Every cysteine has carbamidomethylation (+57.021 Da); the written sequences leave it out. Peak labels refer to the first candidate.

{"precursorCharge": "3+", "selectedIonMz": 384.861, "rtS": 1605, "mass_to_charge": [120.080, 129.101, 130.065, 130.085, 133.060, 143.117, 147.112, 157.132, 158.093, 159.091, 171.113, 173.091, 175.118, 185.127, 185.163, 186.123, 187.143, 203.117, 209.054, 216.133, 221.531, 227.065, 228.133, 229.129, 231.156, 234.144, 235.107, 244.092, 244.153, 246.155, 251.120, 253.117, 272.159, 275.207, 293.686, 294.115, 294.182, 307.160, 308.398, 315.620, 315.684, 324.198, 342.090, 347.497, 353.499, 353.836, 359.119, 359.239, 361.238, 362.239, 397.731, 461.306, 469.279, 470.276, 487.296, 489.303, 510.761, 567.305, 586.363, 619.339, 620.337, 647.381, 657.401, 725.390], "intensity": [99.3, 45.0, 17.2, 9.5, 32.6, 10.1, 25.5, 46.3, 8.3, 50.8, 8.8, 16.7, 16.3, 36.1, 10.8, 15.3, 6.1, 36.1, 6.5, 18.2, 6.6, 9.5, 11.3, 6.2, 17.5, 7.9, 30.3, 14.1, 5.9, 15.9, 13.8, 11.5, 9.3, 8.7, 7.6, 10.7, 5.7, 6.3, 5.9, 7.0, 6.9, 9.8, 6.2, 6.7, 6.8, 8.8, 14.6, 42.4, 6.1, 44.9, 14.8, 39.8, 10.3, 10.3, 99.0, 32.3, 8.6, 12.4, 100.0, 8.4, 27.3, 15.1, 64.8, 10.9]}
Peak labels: 120.080 -> F immonium, 129.101 -> y1-H2O, 130.085 -> y1-NH3, 147.112 -> y1, 159.091 -> W immonium, 227.065 -> b2-NH3, 231.156 -> y4^2, 244.092 -> b2, 275.207 -> y2, 315.684 -> y5-NH3^2, 324.198 -> y5^2, 342.090 -> b3-NH3, 359.119 -> b3, 362.239 -> y3, 397.731 -> y6^2, 461.306 -> y4, 510.761 -> y8-NH3^2, 647.381 -> y5
Match: DQDFWVSKK
Chance of being right: 99%
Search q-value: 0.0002

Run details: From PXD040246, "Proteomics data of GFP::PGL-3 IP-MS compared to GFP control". Species sampled: Caenorhabditis elegans. Conditions of this sample: material: embryos; treatment: heat stress (26 °C); extract: GFP-Trap immunoprecipitation. The protease here was trypsin. Fragment spectra were generated by HCD and measured on Orbitrap Exploris 480.